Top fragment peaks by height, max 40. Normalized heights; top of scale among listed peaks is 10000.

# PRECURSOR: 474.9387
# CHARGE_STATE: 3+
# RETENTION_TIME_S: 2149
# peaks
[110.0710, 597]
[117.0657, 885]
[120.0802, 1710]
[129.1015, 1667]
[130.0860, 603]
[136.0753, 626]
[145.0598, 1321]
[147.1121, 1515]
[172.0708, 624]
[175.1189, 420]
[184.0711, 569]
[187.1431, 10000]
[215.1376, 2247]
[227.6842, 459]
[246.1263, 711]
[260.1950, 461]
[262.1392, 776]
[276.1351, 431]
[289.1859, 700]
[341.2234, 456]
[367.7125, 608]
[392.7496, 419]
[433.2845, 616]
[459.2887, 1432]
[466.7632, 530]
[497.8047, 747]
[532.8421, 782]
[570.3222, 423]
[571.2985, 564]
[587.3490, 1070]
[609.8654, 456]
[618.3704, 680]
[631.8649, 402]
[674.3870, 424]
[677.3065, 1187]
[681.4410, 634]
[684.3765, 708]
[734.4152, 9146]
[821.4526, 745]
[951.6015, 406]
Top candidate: GSGNLEAIHIIK[Carbamyl]K
Assignment confidence: 35%
Annotated peaks: 147.1121 (y(1)); 681.4410 (y(5)); 341.2234 (y(5)^2); 433.2845 (y(7)^2); 497.8047 (y(8)^2); 145.0598 (b(2)); 129.1015 (y(1)-H2O); 130.0860 (y(1)-NH3); 674.3870 (y(12)-H2O^2); 184.0711 (b(3)-H2O); 117.0657 (a(2)); 110.0710 (H immonium)

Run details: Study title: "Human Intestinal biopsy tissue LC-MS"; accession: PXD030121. The sample material stems from Homo sapiens. The sample: material: colon biopsy tissue; clinical group: severe ulcerative colitis; treatment: none (no infliximab history). Enzyme: trypsin. Mass spectrometer: Orbitrap Exploris 480. Fragmentation method: HCD.